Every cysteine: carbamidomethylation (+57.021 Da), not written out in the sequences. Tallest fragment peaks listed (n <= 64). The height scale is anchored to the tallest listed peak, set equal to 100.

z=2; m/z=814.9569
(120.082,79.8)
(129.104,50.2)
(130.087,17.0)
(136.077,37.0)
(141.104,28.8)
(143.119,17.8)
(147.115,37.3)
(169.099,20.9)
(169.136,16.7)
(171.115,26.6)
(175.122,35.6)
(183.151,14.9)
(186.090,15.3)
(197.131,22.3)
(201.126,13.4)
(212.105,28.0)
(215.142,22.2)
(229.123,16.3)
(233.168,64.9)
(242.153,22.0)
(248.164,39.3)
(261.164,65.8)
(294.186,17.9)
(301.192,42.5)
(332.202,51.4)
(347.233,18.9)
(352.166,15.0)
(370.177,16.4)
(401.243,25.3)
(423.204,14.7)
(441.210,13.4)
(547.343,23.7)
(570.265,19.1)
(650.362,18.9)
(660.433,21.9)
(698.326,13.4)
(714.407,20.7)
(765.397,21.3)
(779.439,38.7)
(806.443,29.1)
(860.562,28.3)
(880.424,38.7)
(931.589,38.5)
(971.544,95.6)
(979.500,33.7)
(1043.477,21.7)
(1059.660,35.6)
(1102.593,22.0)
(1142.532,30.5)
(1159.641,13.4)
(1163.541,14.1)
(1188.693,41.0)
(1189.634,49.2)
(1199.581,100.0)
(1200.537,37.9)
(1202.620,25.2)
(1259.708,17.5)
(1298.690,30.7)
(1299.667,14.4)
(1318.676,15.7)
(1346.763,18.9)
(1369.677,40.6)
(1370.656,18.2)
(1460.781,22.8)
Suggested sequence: APNSAEQASILSLVTK (prob. 99%)
Chemical formula: C70H121N19O25
Precursor mass error: +13.0 ppm
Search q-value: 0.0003
Protein: Interleukin enhancer-binding factor 2 (ILF2, Q12905)
Position in protein: 65-80
Protein's organism: Homo sapiens
Peptide ends: one end was not made by the enzyme
Residues the ladder does not order: S9-I10, S12-L13
Peak annotations: 129.104 [y1-18]; 130.087 [y1-17]; 141.104 [a2]; 147.115 [y1]; 169.099 [b2]; 248.164 [y2]; 347.233 [y3]; 352.166 [b4-18]; 370.177 [b4]; 401.243 [int. SILS]; 423.204 [b5-18]; 441.210 [b5]; 547.343 [y5]; 570.265 [b6]; 660.433 [y6]; 698.326 [b7]; 779.439 [y15^2]; 806.443 [precursor-17^2]; 860.562 [y8]; 931.589 [y9]; 1059.660 [y10]; 1188.693 [y11]; 1259.708 [y12]; 1346.763 [y13]; 1460.781 [y14]

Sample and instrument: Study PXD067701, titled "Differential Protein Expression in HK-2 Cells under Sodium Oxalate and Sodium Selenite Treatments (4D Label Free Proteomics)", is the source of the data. This one is from Homo sapiens. Recorded for this sample: strain: HK-2; material: cells; treatment: sodium oxalate. Protein digestion was performed with trypsin. The instrument in this experiment was Q Exactive; ions were fragmented by HCD.